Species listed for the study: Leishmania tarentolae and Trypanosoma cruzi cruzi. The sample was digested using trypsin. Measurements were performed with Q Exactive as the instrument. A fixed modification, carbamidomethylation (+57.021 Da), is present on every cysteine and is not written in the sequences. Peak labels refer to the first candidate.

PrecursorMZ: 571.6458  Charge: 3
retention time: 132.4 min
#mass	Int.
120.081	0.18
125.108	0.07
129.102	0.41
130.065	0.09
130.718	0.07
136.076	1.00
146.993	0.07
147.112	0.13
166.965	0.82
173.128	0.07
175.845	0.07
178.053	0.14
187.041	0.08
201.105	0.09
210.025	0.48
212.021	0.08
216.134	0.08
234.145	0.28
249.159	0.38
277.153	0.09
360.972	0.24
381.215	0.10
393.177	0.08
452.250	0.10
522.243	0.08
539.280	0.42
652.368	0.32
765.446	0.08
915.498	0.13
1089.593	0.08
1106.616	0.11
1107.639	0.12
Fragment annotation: 120.08: immonium F, 129.10: y1-H2O, 136.08: immonium Y, 147.11: y1, 216.13: y2-H2O, 234.15: y2, 249.16: a2, 277.15: b2, 381.22: y3, 393.18: internal SAFS, 452.25: y4, 539.28: y5, 652.37: y6, 765.45: y7, 1089.59: y11-NH3, 1106.62: y11
ID: YLDSKGVANIISAFSK
Posterior probability: 99%
Calculated monoisotopic mass: 1711.9145 Da
Intensity explained: 59%
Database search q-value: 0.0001
Neutral mass: 1711.916 Da